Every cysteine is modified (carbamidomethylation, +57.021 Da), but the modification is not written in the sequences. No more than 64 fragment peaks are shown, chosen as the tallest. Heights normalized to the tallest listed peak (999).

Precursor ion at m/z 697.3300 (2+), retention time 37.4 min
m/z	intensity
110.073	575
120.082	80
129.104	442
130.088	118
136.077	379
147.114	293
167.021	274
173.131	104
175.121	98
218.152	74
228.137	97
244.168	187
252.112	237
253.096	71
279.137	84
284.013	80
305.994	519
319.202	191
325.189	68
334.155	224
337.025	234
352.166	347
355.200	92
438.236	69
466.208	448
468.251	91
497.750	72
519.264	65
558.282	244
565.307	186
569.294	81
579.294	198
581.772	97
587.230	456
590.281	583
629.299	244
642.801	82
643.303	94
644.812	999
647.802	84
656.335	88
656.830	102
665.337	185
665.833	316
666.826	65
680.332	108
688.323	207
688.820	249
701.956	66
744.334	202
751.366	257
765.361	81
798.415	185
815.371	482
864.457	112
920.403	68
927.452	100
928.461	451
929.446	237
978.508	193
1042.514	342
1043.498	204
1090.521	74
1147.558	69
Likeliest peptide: VDHNIADYM(+15.99)TAK
How sure: 0.99
PTMs: oxidation on M9; Elemental formula: C59H92N16O21S; Mass error: +7.9 ppm; Intensity explained: 58%; Bonds covered: 10 of 11; Organism: Homo sapiens
Fragment ions: y10^2 = 590.281, immonium H = 110.073, y7 = 815.371, y8 = 928.461, b4 = 466.208, y1-H2O = 129.104, immonium Y = 136.077, b3 = 352.166, y9 = 1042.514, y1 = 147.114, y7-CH4SO = 751.366, precursor-NH3^2 = 688.820, y10-CH4SO^2 = 558.282, y5 = 629.299, HN internal = 252.112, b3-H2O = 334.155, precursor-H2O^2 = 688.323, y6 = 744.334, b5 = 579.294, y3 = 319.202, y5-CH4SO = 565.307, precursor-CH4SO^2 = 665.337, y1-NH3 = 130.088, y8-CH4SO = 864.457, y6-CH4SO = 680.332, y10-NH3^2 = 581.772, NI internal = 228.137, y11^2 = 647.802, b7 = 765.361, y2 = 218.152, DH internal = 253.096

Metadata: Sample from Homo sapiens. The technique used to fragment the peptides was HCD.